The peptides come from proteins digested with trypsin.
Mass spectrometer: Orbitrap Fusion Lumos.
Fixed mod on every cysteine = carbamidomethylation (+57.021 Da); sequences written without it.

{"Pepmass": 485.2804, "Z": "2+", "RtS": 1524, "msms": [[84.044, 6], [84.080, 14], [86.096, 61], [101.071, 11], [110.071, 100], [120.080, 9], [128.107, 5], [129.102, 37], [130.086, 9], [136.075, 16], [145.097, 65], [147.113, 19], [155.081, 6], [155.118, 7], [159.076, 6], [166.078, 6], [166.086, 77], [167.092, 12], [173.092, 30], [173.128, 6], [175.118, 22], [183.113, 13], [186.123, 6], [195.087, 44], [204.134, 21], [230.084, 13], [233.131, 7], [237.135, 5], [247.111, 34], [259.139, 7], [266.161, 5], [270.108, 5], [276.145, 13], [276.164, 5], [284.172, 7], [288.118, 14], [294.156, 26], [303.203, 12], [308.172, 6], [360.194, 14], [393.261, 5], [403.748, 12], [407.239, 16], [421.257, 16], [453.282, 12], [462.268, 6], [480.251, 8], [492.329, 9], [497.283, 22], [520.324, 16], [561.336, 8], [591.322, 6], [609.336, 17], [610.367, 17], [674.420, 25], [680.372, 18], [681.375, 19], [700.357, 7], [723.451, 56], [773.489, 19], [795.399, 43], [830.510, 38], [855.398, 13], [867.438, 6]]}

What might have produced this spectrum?
VM(ox)LIGHVGK (high)

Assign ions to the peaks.
147.113,y1
204.134,y2
303.203,y3
497.283,y5
610.367,y6
723.451,y7
247.111,b2
360.194,b3
129.102,y1-H2O
130.086,y1-NH3
186.123,y2-H2O
480.251,y5-NH3
183.113,b2-CH4SO
453.282,prec-CH4SO²⁺
294.156,int GHV
308.172,int IGH
407.239,int IGHV
421.257,int LIGH
84.080,Imm-K-NH3
86.096,Imm-L/I
110.071,Imm-H
Probably co-isolated: TADAGYLTR/2 at m/z 484.24, with b2 173.092, y1 175.118, y2 276.164, b3 288.118, y5 609.336, y6 680.372, y7 795.399